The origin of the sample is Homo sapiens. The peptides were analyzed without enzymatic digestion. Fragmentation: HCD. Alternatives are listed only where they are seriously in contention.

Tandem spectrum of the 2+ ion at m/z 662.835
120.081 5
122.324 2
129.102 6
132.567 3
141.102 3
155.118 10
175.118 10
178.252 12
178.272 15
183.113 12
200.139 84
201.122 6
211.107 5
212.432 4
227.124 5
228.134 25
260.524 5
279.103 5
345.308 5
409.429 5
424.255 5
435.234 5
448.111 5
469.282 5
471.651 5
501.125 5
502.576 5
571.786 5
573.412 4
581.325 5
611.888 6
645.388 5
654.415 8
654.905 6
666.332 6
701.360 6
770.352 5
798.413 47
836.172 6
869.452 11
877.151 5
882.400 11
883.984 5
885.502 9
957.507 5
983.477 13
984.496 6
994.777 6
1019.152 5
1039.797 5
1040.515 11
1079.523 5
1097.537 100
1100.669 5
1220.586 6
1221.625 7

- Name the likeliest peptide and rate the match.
  * NIGGNAPSYIYR (confident)

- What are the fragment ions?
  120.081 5 ?
122.324 2 ?
129.102 6 ?
132.567 3 ?
141.102 3 ?
155.118 10 ?
175.118 10 y1
178.252 12 ?
178.272 15 ?
183.113 12 ?
200.139 84 a2
201.122 6 ?
211.107 5 b2-17
212.432 4 ?
227.124 5 ?
228.134 25 b2
260.524 5 ?
279.103 5 ?
345.308 5 ?
409.429 5 ?
424.255 5 ?
435.234 5 y7^2
448.111 5 ?
469.282 5 ?
471.651 5 ?
501.125 5 ?
502.576 5 ?
571.786 5 ?
573.412 4 ?
581.325 5 ?
611.888 6 ?
645.388 5 ?
654.415 8 ?
654.905 6 ?
666.332 6 ?
701.360 6 y5
770.352 5 ?
798.413 47 y6
836.172 6 ?
869.452 11 y7
877.151 5 ?
882.400 11 ?
883.984 5 ?
885.502 9 ?
957.507 5 ?
983.477 13 ?
984.496 6 ?
994.777 6 ?
1019.152 5 ?
1039.797 5 ?
1040.515 11 y9
1079.523 5 y10-18
1097.537 100 y10
1100.669 5 ?
1220.586 6 ?
1221.625 7 ?

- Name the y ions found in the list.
  y1, y5, y6, y7, y9 and y10.

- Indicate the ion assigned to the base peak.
  m/z 1097.537 corresponds to y10, i.e. the last 10 residues (GGNAPSYIYR), charge 1+.

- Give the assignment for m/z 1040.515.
  The m/z 1040.515 peak is y9, meaning the last 9 residues (GNAPSYIYR), charge 1+.

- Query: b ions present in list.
  b2.